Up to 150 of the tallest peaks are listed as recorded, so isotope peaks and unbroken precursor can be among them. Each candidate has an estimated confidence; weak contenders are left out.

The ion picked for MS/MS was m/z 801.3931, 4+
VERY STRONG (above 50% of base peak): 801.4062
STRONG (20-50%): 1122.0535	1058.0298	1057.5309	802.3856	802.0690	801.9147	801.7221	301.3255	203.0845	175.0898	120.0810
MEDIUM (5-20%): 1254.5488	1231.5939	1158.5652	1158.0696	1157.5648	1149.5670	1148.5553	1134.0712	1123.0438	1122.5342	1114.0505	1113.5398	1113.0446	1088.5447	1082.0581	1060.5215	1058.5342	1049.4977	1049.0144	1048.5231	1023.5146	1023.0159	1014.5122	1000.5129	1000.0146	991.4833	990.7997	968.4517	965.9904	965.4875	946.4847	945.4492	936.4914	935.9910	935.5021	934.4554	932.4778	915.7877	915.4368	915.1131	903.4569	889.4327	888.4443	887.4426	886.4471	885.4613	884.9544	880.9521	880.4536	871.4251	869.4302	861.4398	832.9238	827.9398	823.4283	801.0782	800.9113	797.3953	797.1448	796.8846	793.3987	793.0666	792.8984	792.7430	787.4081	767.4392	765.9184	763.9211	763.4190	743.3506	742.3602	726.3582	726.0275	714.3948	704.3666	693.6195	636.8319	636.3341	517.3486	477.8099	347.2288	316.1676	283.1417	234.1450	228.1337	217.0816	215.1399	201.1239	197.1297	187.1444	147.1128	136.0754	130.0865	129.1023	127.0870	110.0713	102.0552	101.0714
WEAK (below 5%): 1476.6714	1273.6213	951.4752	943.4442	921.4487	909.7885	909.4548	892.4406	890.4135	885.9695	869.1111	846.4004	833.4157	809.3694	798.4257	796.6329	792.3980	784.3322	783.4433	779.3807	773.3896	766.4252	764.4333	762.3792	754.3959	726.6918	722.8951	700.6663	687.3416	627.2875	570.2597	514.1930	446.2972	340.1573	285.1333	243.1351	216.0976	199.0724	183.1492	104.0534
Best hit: AMLSGPGQFAENETN[+0.9840]EVNFREIPSHVLSK
Probability correct: 50%
Not ruled out: AMLSGPGQFAEN[+0.9840]ETNEVNFREIPSHVLSK (45%)
Source protein: Elongin-C (Eloc, P83940) | Position in protein: 44-72 | Measured neutral mass: 3201.543 Da
Explained peaks, assuming the first: 120.08 [imm(F)], 203.08 [b2], 1057.53 [y18^2], 1058.03 [y18^2 isotope], 175.09 [a2], 1122.05 [y19^2], 767.44 [y7], 935.99 [y16^2], 147.11 [y1], 1058.53 [y18^2 2nd isotope], 797.40 [p-NH3^4 isotope], 885.46 [y15^2], 129.10 [y1-H2O], 1157.56 [y20^2], 110.07 [imm(H)], 316.17 [b3], 763.42 [y13^2], 936.49 [y16^2 isotope], 1158.07 [y20^2 isotope], 796.88 [p-H2O^4], 1158.57 [y20^2 2nd isotope], 742.36 [b8], 1113.54 [y19-H2O^2 isotope], 915.11 [y24^3], 130.09 [y1-NH3], 1113.04 [y19-H2O^2], 797.14 [p-NH3^4], 889.43 [b9], 234.15 [y2], 215.14 [y4-NH3^2], 1148.56 [y20-H2O^2], 871.43 [b9-H2O], 347.23 [y3], 283.14 [int(PGQ)], 102.06 [imm(E)], 827.94 [y14^2], 1114.05 [y19-H2O^2 2nd isotope], 763.92 [y13^2 isotope], 1048.52 [y18-H2O^2], 101.07 [imm(Q)], 943.44 [b10-NH3], 104.05 [imm(M)], 885.97 [y15^2 isotope], 446.30 [y4], 1476.67 [b27-NH3^2]

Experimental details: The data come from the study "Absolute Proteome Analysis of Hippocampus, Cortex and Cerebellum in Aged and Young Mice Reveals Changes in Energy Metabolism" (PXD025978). The analysed material came from Mus musculus. Experimental condition: strain: C57BL/10J; extract: SDS lysate, MED FASP LysC and trypsin digest. Cleaved with trypsin. The mass spectrometer used was Q Exactive HF, with HCD as the fragmentation method.